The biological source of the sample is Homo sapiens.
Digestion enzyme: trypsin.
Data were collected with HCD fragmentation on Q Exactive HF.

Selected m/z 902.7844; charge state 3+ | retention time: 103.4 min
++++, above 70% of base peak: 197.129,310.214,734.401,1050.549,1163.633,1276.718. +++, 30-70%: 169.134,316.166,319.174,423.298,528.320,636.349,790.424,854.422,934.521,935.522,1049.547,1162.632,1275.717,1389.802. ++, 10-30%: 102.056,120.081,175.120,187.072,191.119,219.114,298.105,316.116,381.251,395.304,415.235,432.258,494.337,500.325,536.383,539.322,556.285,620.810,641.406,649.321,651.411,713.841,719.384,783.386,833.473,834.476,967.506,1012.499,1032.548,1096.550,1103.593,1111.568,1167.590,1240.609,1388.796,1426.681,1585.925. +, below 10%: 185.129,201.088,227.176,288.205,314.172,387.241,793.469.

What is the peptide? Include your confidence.
APGTVLSQEEVEGELAELAM[Oxidation]GFLGSR (0.98)

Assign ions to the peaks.
| m/z | ion |
|---|---|
| 854.422 | y8 |
| 636.349 | y6 |
| 319.174 | y3 |
| 790.424 | y8-CH4SO |
| 120.081 | imm F |
| 1012.499 | b10 |
| 1111.568 | b11 |
| 783.386 | y7 |
| 1096.550 | y10 |
| 415.235 | y4-NH3 |
| 175.120 | y1 |
| 1426.681 | b14 |
| 432.258 | y4 |
| 967.506 | y9 |
| 1032.548 | y10-CH4SO |
| 1167.590 | y11 |
| 102.056 | imm E |
| 719.384 | y7-CH4SO |
| 539.322 | b6 |
| 1103.593 | y11-CH4SO |
| 1240.609 | b12 |
| 316.116 | EGE internal |
| 298.105 | EGE-H2O internal |
| 314.172 | ELA internal |
Likely also present: AFPVLLLDTVPWYLR/2 at m/z 902.02, with b2 219.114, y2 288.205, b3 316.166, b5 528.320, b6 641.406, y5 734.401, y6 833.473, y7 934.521, y8 1049.547, y9 1162.632, y10 1275.717, y11 1388.796